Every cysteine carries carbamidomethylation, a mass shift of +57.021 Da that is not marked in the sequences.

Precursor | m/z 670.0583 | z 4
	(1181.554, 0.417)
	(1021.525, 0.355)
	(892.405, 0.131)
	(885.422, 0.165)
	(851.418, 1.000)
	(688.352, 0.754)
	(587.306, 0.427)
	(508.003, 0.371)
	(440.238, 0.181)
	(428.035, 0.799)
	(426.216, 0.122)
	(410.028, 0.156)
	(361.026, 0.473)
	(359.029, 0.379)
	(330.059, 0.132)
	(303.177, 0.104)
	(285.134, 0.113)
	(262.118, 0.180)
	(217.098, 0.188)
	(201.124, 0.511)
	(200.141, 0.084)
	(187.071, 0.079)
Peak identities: 303.177 y(2) +QR, 440.238 y(3) +H, 587.306 y(4) +F, 688.352 y(5) +T, 851.418 y(6) +Y, 426.216 y(6)++, 1021.525 y(8) +GI, 1181.554 y(9) +C, 262.118 b(2) +FN, 187.071 int GE, 285.134 int HF
Proposed sequence: FNTGEAVHFFCSVCGIYTFHQR - high
Molecular formula: C121H169N33O33S2; Monoisotopic mass: 2676.2002 Da; Share of listed intensity explained: 52%; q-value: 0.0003

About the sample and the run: Sampled organism(s): Klebsiella pneumoniae. The protease used was trypsin. Recorded on TripleTOF 5600.